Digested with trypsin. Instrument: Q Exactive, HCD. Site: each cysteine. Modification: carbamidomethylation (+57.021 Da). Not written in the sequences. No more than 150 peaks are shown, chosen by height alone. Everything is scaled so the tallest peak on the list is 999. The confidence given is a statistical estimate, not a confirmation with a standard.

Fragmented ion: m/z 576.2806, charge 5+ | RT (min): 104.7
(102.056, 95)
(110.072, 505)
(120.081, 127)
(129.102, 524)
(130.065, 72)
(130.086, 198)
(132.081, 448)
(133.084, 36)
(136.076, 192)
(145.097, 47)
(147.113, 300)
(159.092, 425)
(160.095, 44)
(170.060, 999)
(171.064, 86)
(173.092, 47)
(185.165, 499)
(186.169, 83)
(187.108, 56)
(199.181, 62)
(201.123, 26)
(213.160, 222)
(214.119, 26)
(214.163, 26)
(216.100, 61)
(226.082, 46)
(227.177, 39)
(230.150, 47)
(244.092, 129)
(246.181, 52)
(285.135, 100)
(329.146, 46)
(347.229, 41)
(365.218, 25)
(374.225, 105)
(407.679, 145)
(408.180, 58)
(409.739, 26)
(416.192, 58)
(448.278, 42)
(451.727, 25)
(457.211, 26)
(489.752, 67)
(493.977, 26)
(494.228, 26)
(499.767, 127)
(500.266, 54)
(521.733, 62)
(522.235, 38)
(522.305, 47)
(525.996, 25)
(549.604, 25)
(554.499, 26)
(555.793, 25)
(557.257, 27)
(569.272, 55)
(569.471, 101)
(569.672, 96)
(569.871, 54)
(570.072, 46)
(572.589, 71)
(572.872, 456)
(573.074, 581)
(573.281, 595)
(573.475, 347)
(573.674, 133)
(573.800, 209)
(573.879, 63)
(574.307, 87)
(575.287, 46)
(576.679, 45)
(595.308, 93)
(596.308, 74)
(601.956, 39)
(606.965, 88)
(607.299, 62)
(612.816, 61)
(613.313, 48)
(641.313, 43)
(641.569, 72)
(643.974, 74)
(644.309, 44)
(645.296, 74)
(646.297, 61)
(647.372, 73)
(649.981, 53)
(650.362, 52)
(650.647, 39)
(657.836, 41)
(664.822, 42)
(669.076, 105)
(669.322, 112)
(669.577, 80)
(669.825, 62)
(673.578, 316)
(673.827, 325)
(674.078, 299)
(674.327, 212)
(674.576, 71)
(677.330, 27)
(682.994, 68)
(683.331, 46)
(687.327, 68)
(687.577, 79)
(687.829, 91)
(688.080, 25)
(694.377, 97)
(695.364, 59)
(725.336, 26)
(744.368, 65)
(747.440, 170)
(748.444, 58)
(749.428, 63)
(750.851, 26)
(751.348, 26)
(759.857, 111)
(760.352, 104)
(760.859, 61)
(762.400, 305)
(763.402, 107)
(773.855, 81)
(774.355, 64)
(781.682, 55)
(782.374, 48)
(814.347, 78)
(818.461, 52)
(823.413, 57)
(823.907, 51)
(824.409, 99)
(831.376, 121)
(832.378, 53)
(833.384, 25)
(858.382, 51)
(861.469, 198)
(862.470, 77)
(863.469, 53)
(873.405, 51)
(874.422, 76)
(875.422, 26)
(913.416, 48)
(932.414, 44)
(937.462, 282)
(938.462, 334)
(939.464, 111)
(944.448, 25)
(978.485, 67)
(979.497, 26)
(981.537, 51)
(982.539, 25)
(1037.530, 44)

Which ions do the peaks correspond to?
573.074	precursor-NH3^5+ M+1
129.102	y1-H2O
110.072	imm H
572.872	precursor-NH3^5+
159.092	imm W
762.400	y7
147.113	y1
861.469	y8
130.086	y1-NH3
407.679	b6-NH3^2+
120.081	imm F
499.767	y9^2+
831.376	b6
759.857	y13^2+
763.402	y7 M+1
102.056	imm E
606.965	y16^3+
814.347	b6-NH3
862.470	y8 M+1
874.422	y15^2+
647.372	y6
521.733	b8-NH3^2+
607.299	y16^3+ M+1
408.180	b6-NH3^2+ M+1
416.192	b6^2+
500.266	y9^2+ M+1
832.378	b6 M+1
863.469	y8 M+2
649.981	y17^3+
246.181	y2
858.382	b14-NH3^2+
913.416	b7-NH3
160.095	imm W M+1
448.278	y4
347.229	y3
522.235	b8-NH3^2+ M+1
557.257	b9-NH3^2+
750.851	y13-H2O^2+
457.211	b7-NH3^2+
751.348	y13-H2O^2+ M+1
833.384	b6 M+2
549.604	y14^3+

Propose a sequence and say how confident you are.
WERPFDVEATKEEDFHVDQATTVK
ID confidence: almost certain

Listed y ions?
y1, y2, y3, y4, y6, y7, y8, y9, y13, y14, y15, y16 and y17.

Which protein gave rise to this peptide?
Alpha-1-antitrypsin (SERPINA1, F6U0C8), residues 258 to 281; the same sequence is also encoded elsewhere (other genes: 1).

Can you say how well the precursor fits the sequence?
The calculated value is m/z 576.2796, and the resulting error is +1.7 ppm.

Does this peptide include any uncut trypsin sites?
Count: 1. Location: after K11.